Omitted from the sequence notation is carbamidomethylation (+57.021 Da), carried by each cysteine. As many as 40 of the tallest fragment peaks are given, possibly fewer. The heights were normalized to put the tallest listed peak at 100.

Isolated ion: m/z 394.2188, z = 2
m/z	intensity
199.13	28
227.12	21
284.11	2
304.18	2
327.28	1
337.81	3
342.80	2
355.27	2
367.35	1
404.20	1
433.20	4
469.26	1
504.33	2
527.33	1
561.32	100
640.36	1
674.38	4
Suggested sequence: LLGAEER
Certainty: 0.99
Molecular formula: C33H58N10O12; Monoisotopic mass: 786.4236 Da; Matched intensity: 93%; Bond coverage: 4 of 6; Neutral mass: 786.423 Da; Residues the ladder does not order: G3-A4, E6-R7
Annotated peaks: y_2 = 304.18; y_3 = 433.20; y_5 = 561.32; y_6 = 674.38; y_6²⁺ = 337.81; b_2 = 227.12; b_4 = 355.27; a_2 = 199.13

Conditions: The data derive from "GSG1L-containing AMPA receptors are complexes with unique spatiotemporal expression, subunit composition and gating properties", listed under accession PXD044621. The sample was taken from Rattus norvegicus. Conditions of this sample: material: brain membranes; extract: affinity purified protein complexes, in-gel tryptic digest. The peptides result from digestion with trypsin. Data acquired on LTQ Orbitrap Elite. Expect fragment mass errors of up to 0.5 m/z.